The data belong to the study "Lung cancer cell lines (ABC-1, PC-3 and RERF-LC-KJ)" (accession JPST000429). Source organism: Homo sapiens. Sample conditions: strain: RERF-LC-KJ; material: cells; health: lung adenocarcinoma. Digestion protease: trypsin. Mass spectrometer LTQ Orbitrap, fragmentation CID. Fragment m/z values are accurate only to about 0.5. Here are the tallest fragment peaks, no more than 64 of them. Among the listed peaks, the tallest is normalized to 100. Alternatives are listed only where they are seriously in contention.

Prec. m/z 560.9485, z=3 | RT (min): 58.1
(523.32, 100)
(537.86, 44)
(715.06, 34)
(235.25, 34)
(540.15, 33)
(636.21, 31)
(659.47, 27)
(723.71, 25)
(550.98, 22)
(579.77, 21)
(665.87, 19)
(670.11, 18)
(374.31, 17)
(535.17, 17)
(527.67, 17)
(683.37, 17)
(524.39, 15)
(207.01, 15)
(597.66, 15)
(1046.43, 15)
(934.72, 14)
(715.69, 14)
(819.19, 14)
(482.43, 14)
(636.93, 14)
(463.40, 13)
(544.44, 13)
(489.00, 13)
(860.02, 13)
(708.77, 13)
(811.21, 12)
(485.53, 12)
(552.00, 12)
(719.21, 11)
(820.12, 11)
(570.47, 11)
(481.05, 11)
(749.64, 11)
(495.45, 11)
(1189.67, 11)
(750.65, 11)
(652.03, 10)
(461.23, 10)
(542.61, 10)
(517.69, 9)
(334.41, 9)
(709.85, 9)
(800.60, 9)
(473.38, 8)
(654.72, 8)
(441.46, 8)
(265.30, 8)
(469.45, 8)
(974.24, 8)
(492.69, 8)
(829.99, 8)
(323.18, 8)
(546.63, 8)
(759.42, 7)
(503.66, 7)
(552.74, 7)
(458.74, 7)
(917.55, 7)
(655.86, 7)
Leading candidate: AYEPADTALLLDNM[Oxidation]K (near certain, 99%)
Mods: oxidation on M14
Calculated monoisotopic mass: 1679.8076 Da
Error: +9.5 ppm
Intensity explained: 30%
Bonds covered: 8 of 14
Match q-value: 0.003
Taxon: Homo sapiens
Observed mass: 1679.824 Da
Termini: one end was not made by the enzyme
Interpreted peaks: b2 (235.25), b4 (461.23), y9^2 (517.69), y4 or b10^2 (523.32), b11^2 (579.77), y5 (636.21), y12^2 (659.47), y13-18^2 (715.06), y6 (749.64), b8 (819.19)